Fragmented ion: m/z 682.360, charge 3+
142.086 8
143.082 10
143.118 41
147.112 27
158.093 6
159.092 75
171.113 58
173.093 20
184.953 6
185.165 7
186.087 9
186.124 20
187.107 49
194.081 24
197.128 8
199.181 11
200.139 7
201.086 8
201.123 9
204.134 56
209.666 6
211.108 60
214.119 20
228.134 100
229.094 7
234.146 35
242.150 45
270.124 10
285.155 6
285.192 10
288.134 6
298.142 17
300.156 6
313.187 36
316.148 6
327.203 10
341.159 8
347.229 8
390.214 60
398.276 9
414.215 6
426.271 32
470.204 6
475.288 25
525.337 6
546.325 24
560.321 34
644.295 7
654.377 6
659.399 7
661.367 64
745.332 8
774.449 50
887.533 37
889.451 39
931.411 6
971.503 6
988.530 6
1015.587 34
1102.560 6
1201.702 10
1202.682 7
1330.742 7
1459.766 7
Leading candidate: VQWTAEEK(+58.01)QLITGLWGK
Posterior probability: 75%
Precursor neutral mass: 2044.058 Da
Peak annotations:
- 228.134: b2
- 159.092: immonium W
- 661.367: y6
- 211.108: b2-NH3
- 390.214: y3
- 171.113: internal-GL
- 204.134: y2
- 774.449: y7
- 187.107: y2-NH3
- 242.150: internal-QL
- 143.118: internal-GL-CO
- 887.533: y8
- 560.321: y5
- 1015.587: y9
- 147.112: y1
- 186.124: y2-H2O
- 173.093: internal-TA
- 298.142: internal-EK(+58.01)-H2O
- 270.124: internal-WT-H2O
- 1201.702: y10
- 201.086: internal-AE
- 1330.742: y11
- 1459.766: y12
- 200.139: a2
- 288.134: internal-WT
- 414.215: b3
- 316.148: internal-EK(+58.01)

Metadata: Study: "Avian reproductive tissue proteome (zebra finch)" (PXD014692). Biological source: Taeniopygia guttata. The peptides come from proteins digested with trypsin. Data were collected with HCD fragmentation on Q Exactive.